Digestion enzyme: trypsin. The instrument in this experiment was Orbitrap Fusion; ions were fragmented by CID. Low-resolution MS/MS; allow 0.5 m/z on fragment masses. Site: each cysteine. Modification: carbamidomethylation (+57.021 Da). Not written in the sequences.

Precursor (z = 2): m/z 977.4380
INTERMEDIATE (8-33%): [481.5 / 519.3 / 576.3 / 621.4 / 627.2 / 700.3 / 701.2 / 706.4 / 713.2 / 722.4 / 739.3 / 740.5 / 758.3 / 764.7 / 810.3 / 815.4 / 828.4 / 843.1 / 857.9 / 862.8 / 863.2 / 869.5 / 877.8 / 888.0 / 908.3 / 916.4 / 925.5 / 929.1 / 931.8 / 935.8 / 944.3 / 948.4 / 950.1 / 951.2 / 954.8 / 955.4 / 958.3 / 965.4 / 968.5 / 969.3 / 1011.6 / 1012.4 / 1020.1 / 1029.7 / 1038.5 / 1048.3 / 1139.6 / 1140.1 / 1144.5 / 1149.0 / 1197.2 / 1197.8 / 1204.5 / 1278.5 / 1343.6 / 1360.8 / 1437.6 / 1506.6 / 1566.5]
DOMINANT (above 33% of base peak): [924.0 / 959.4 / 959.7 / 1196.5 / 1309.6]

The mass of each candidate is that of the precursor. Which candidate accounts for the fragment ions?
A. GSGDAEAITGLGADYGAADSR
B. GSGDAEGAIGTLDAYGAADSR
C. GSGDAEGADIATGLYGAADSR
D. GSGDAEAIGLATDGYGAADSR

The answer is B. b and y ions matched in the spectrum: 11 for A, 18 for B, 9 for C and 12 for D.

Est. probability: 99%
Fragment assignments:
* 519.3 = y5
* 576.3 = y6
* 627.2 = b8-H2O
* 739.3 = y7
* 758.3 = b9
* 810.3 = y8
* 815.4 = b10
* 908.3 = y9-NH3
* 916.4 = b11
* 925.5 = y9
* 968.5 = parent-H2O^2+
* 1011.6 = b12-H2O
* 1038.5 = y10
* 1139.6 = y11
* 1144.5 = b13
* 1196.5 = y12
* 1309.6 = y13
* 1437.6 = y15
* 1506.6 = b17